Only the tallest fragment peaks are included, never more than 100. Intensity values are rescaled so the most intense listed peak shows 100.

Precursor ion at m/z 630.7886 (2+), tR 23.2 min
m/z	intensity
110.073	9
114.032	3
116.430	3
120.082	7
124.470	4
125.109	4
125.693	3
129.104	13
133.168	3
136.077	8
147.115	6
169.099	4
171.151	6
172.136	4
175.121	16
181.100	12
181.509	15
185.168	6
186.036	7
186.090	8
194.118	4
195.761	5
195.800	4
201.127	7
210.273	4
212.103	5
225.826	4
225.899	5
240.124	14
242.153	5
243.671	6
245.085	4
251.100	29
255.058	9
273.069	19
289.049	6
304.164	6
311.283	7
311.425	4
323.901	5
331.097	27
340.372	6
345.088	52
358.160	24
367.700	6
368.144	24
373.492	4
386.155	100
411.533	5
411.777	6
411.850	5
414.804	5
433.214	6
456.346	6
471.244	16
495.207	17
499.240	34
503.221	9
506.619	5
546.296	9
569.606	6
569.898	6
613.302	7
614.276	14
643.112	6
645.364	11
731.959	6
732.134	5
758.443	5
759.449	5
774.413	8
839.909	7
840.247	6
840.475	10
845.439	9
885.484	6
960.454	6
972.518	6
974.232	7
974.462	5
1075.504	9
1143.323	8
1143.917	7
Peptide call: ANDDAEVLEER [very likely, 90%]
Elemental formula: C50H81N15O23; Calculated mass: 1259.5630 Da; Bonds covered: 8 of 10; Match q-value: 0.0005
Peak assignments:
- y1, 175.12
- b2, 186.09
- y2, 304.16
- y3, 433.21
- y4, 546.30
- y5, 645.36
- y6, 774.41
- y7, 845.44
- y9, 1075.50

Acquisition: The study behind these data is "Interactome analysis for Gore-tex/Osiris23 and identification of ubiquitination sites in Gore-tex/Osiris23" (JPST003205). The specimen is from Drosophila melanogaster. Experimental condition: strain: Schneider 2 (S2) cells; material: cultured cells; medium: Sf-900II serum-free medium. Enzymatic digestion was performed using trypsin.